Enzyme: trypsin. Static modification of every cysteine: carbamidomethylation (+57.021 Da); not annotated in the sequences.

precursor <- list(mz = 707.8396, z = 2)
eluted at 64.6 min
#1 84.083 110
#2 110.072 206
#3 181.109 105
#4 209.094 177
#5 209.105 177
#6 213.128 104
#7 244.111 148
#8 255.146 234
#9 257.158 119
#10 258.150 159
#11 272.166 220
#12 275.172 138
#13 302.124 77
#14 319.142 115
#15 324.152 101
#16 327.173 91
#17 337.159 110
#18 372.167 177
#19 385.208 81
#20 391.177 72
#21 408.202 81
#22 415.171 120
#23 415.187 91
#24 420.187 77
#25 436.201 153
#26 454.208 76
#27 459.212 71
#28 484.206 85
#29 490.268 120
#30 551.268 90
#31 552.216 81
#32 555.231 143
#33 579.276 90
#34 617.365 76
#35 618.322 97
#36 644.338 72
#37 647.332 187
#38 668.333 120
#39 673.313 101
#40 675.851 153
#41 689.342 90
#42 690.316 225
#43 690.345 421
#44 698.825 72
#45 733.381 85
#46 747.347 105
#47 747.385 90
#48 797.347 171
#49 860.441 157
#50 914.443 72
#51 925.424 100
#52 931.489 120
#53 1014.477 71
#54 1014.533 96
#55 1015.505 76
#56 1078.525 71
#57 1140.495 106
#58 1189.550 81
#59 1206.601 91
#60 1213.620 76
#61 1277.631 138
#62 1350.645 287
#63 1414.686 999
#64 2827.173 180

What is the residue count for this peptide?
12 amino acid residues.

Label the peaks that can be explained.
275.172: y2; 490.268: y4; 618.322: y5; 860.441: y7; 931.489: y8; 1078.525: y9; 1206.601: y10; 1277.631: y11; 209.105: b2; 337.159: b3; 484.206: b4; 555.231: b5; 797.347: b7; 925.424: b8; 1140.495: b10; 258.150: y2-NH3; 914.443: y8-NH3; 1014.533: y9-CH4SO; 1189.550: y10-NH3; 1213.620: y11-CH4SO; 454.208: b8-H2O^2+; 181.109: a2; 698.825: precursor-H2O^2+; 1414.686: precursor; 110.072: imm(H)

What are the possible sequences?
HAQM(+15.99)ALEQSQQK
Reliability: confident, 99%
Other possibilities: nothing close

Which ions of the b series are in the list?
b2, b3, b4, b5, b7, b8 and b10.

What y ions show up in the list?
y2, y4, y5, y7, y8, y9, y10 and y11.